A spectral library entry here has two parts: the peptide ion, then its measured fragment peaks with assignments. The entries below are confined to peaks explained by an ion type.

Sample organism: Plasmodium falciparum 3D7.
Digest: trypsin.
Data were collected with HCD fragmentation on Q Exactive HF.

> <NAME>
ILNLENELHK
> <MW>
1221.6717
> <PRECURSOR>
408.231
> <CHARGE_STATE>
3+
86.097/1000 (L/I immonium)
87.056/30 (N immonium)
102.055/96 (E immonium)
110.071/114 (H immonium)
129.102/81 (y1-H2O)
130.086/48 (y1-NH3)
147.113/70 (y1)
199.180/110 (a2)
227.176/35 (b2)
266.161/50 (y2-H2O)
284.171/85 (y2)
385.191/36 (y6 2+)
640.339/42 (y5)
769.382/52 (y6)
Confidence: 0.99